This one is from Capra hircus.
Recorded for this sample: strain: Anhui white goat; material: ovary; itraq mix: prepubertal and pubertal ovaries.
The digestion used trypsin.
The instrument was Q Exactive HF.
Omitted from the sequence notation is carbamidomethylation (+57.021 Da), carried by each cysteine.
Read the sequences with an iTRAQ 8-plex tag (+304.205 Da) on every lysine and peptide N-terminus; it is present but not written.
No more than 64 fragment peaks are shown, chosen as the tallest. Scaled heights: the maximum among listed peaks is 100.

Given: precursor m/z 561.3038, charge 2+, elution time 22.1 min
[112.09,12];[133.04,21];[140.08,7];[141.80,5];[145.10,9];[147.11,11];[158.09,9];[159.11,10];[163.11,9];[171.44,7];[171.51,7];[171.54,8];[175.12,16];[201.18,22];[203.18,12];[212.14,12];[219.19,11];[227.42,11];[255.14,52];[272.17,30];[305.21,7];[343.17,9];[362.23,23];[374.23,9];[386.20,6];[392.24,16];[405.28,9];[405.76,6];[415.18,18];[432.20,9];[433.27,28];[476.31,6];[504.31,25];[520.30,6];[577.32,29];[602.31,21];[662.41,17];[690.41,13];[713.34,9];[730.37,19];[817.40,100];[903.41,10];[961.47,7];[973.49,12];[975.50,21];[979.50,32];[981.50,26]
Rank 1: SQGLCPR (high)
Mods: only the fixed ones
Calculated mass: 1120.5966 Da
Mass error: -3.1 ppm
Matched intensity: 38%
Cleavages seen: 6 of 6
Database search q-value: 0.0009
Order not shown by the fragments: none
Fragment ions: 112.09: imm(R-NH3), 133.04: imm(C(cam)), 158.09: y1-NH3, 175.12: y1, 255.14: y2-NH3, 272.17: y2, 392.24: b1, 415.18: y3-NH3, 432.20: y3, 520.30: b2, 577.32: b3, 602.31: y5, 662.41: a4, 690.41: b4, 713.34: y6-NH3, 730.37: y6